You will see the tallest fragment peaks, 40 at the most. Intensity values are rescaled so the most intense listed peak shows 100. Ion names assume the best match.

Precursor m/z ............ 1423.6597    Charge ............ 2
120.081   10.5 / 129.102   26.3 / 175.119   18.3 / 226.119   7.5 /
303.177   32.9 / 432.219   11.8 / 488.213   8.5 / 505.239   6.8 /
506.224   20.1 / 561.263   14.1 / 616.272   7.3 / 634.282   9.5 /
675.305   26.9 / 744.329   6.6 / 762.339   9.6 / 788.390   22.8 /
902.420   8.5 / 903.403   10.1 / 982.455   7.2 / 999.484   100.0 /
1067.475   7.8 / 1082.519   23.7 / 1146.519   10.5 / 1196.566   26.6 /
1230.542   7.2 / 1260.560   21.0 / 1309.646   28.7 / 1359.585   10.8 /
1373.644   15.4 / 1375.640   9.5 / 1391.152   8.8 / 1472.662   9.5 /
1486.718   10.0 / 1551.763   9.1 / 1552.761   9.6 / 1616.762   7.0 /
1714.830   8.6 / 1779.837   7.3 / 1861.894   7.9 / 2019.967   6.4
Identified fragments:
mz,ion
999.484,y8
303.177,y2
1309.646,y11-CH4SO
675.305,y5
1196.566,y10-CH4SO
1082.519,y9-CH4SO
788.390,y6
1260.560,y10
506.224,b4
175.119,y1
1373.644,y11
561.263,y4
432.219,y3
1359.585,b11
1146.519,y9
120.081,imm(F)
1486.718,y12
762.339,b6
634.282,b5
1472.662,b12
1391.152,precursor-CH4SO++
1714.830,y14-CH4SO
488.213,b4-H2O
1861.894,y15-CH4SO
1067.475,b9
616.272,b5-H2O
1230.542,b10
982.455,y8-NH3
744.329,b6-H2O
2019.967,y17-CH4SO
Proposed peptide: FN[Deamidated]KDQQSAFYEILNM[Oxidation]PNLNEEQR picked at isotope +1 [90%]
Modifications: deamidation on N2 and oxidation on M15
Formula: C123H185N33O43S
Monoisotopic mass: 2844.3025 Da
Share of listed intensity explained: 83%
Precursor neutral mass: 2845.305 Da (M+1 peak)
Order taken from the database: F1-D4, S7-F9, P16-N17

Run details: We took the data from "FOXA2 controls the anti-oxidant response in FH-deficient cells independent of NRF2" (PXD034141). The sample under study is from Mus musculus. Sample conditions: strain: Fh1fl/fl cell line; material: cells; genotype: wild type (Fh1 floxed); treatment: normal IgG pull-down; time: 48 hours culture; extract: RIME immunoprecipitation, on-bead tryptic digest. The peptides come from proteins digested with trypsin. Acquired on Q Exactive HF with HCD.